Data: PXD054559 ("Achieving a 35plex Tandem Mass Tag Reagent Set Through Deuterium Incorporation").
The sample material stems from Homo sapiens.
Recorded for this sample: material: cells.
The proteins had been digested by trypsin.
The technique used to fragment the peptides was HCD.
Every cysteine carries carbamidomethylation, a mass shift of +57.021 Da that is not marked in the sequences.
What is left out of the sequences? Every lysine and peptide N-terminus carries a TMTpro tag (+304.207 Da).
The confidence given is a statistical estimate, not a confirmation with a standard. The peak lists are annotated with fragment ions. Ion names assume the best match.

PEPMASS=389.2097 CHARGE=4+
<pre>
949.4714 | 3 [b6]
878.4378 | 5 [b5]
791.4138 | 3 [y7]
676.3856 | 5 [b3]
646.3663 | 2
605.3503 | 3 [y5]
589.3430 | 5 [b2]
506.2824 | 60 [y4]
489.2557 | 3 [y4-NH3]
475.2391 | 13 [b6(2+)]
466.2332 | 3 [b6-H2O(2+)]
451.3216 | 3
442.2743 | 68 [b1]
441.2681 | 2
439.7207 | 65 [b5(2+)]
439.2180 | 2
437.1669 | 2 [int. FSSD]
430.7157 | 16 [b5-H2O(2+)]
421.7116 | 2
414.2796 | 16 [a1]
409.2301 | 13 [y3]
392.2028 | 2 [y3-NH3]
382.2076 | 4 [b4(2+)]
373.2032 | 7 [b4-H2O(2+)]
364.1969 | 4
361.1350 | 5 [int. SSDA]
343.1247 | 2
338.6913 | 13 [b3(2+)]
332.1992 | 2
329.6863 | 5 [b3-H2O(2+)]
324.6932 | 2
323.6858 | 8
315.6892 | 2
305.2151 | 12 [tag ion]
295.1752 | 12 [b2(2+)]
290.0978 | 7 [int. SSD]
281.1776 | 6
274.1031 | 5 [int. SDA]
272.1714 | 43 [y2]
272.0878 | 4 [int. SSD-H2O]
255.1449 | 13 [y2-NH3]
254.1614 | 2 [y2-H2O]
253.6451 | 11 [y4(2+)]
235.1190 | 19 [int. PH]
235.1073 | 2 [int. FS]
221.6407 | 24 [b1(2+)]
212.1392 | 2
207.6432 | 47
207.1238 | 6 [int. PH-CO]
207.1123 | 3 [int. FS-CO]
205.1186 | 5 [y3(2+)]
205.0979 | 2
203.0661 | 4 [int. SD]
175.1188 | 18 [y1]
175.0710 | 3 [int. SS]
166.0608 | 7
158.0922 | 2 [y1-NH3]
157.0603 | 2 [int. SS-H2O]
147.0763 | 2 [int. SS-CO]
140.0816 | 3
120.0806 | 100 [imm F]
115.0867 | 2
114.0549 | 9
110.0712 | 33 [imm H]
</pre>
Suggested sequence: HFSSDAVPHPR - almost certain
Modifications: only the fixed ones | Formula: C63[13C]7H105N19[15N]2O19 | Calculated monoisotopic mass: 1552.8071 Da | Precursor mass error: +1.7 ppm | Species: Homo sapiens | Measured neutral mass: 1552.810 Da